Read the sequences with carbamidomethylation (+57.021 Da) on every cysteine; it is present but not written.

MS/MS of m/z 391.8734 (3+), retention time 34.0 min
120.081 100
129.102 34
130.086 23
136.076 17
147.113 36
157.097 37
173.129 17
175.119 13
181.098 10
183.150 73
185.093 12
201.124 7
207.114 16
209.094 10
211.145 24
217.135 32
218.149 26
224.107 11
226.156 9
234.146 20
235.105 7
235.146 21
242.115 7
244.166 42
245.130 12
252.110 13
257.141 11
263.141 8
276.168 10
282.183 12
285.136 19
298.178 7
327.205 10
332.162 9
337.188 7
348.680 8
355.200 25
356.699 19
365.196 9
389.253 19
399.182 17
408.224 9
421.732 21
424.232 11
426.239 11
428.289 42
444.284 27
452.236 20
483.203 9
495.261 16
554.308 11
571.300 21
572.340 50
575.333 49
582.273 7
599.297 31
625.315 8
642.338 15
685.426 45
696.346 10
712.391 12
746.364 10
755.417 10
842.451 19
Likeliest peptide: SPFSLNHFPK 0.99
Modifications: none
Formula: C56H80N14O14
Intensity explained: 33%
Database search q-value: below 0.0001
From protein: Glycogen [starch] synthase, liver (Gys2, Q8VCB3)
Residues: 684-693
Organism: Mus musculus
Precursor neutral mass: 1172.598 Da
Order taken from the database: S1-P2, N6-F8
Peaks accounted for: 120.081 (imm(F)), 244.166 (y2), 157.097 (a2), 147.113 (y1), 129.102 (y1-H2O), 130.086 (y1-NH3), 421.732 (y7^2), 842.451 (y7), 399.182 (int(NHF)), 495.261 (y8^2), 642.338 (y5), 185.093 (b2), 755.417 (y6), 696.346 (int(PFSLNH)), 332.162 (b3), 226.156 (y2-H2O), 365.196 (int(LNH)), 625.315 (y5-NH3)

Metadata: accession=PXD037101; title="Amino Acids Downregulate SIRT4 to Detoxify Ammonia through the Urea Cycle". Organism: Mus musculus. Experimental condition: material: liver; extract: carbamyl-lysine peptide immunoenrichment. The proteins were cleaved with trypsin. Spectra were acquired by HCD fragmentation; the instrument was Orbitrap Fusion Lumos.